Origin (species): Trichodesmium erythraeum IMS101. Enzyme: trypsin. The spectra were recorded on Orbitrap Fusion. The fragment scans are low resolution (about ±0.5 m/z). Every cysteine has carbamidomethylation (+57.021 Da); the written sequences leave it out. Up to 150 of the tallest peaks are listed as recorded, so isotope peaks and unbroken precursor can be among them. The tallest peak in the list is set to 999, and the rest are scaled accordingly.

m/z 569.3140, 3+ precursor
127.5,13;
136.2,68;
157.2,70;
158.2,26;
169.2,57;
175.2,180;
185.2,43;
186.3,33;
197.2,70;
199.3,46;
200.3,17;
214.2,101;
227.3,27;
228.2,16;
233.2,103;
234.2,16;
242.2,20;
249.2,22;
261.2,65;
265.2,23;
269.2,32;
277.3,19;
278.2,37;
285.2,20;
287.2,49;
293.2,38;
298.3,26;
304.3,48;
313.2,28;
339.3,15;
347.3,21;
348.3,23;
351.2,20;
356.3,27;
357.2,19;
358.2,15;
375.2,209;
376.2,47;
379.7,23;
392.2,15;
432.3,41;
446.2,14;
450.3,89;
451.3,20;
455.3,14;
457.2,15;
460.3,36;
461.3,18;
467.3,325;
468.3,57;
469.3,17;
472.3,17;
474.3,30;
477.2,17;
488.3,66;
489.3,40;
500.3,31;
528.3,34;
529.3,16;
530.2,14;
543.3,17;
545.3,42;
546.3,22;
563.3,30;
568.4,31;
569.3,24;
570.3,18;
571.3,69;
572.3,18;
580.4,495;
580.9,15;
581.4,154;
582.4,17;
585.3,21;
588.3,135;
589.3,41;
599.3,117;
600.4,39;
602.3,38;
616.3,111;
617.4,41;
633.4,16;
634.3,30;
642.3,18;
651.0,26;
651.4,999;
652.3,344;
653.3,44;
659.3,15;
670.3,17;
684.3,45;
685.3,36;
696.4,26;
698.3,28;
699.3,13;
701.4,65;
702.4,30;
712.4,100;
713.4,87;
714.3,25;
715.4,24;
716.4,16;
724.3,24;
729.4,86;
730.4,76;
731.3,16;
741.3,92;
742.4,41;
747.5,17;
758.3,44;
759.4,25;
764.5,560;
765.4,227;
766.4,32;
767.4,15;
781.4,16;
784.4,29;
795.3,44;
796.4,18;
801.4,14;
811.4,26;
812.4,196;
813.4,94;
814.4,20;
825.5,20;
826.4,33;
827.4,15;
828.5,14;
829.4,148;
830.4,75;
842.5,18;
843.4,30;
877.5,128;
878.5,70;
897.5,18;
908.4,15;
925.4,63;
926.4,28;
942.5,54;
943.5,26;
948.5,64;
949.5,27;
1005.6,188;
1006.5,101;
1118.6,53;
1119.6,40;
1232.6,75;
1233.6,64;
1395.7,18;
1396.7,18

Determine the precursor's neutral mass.
1704.920 Da, where the mass equals 3 times (m/z − 1.00728).

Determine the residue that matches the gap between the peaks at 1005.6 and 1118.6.
The two peaks differ by 113.0; this matches leucine or isoleucine (L/I), residue mass 113.1.

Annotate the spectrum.
651.4 [y5], 764.5 [y6], 580.4 [y4], 652.3 [y5 M+1], 467.3 [y3], 765.4 [y6 M+1], 812.4 [b8-NH3], 1005.6 [y9], 175.2 [y1], 829.4 [b8], 588.3 [b5], 877.5 [y7], 1006.5 [y9 M+1], 214.2 [b2], 813.4 [b8-NH3 M+1], 741.3 [b7-NH3], 450.3 [y3-NH3], 1232.6 [y11], 830.4 [b8 M+1], 878.5 [y7 M+1], 136.2 [Imm-Y], 701.4 [b6], 1233.6 [y11 M+1], 948.5 [y8], 468.3 [y3 M+1], 942.5 [b9], 1118.6 [y10], 304.3 [y2], 684.3 [b6-NH3], 758.3 [b7], 742.4 [b7-NH3 M+1], 589.3 [b5 M+1], 1119.6 [y10 M+1], 293.2 [b3-H2O], 634.3 [y5-NH3], 474.3 [b4], 702.4 [b6 M+1], 949.5 [y8 M+1], 943.5 [b9 M+1], 759.4 [b7 M+1], 379.7 [b7++], 451.3 [y3-NH3 M+1]

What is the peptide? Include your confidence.
VNPYNLGALIALYER
Posterior probability: 99%
Alternatives: none found

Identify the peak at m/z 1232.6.
The ion at m/z 1232.6 is y11, corresponding to the last 11 residues (NLGALIALYER), charge 1+.